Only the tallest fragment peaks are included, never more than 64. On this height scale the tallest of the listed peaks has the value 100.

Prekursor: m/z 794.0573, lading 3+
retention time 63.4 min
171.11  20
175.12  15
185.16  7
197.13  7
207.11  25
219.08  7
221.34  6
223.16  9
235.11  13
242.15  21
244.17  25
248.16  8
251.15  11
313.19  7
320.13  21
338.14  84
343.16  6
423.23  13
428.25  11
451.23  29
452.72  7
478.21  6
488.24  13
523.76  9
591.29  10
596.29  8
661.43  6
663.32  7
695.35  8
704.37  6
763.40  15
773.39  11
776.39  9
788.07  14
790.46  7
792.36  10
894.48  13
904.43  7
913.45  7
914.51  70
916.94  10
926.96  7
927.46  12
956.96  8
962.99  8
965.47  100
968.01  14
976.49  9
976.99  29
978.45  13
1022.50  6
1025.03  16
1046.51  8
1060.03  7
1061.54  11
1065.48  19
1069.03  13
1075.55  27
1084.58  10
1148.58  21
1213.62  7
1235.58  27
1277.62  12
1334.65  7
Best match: EAHLPPGAMAAVGLSWEECKQR
Confidence: confident
Modifications: none | Molecular formula: C103H162N30O31S2 | Error: +1.6 ppm | Matched intensity: 48% | Cleavages seen: 13 of 21 | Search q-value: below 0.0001 | Protein match: Fatty acid synthase (FASN, P49327) | Position in protein: 612-633 | Species: Homo sapiens | Observed mass: 2379.150 Da
Assignments: internal AV at 171.11; y(1) at 175.12; internal HL-CO at 223.16; internal AAV at 242.15; internal HL at 251.15; b(3)-H2O at 320.13; b(3) at 338.14; a(4) at 423.23; b(4) at 451.23; b(9)^2 at 452.72; b(10)^2 at 488.24; b(11)^2 at 523.76; y(5) at 663.32; b(8) at 773.39; y(6) at 792.36; b(9) at 904.43; y(17)^2 at 916.94; y(18)-NH3^2 at 956.96; y(18)^2 at 965.47; y(7) at 978.45; b(11) at 1046.51; y(8) at 1065.48; y(10) at 1235.58; y(11) at 1334.65

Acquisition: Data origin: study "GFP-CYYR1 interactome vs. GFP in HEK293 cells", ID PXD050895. Organism of origin: Homo sapiens. GFP-Trap pull-down from transfected HEK293 lysates, on-bead trypsin/LysC digestion, C18 StageTip desalting; nanoLC (50 cm C18, 91 min gradient) on Q Exactive HF-X, data-dependent top-20 HCD, label-free quantification. Conditions of this sample: strain: HEK293; material: cell lysate; extract: GFP-Trap affinity pull-down. Protease: trypsin. Instrument: Q Exactive HF-X (fragmentation by HCD).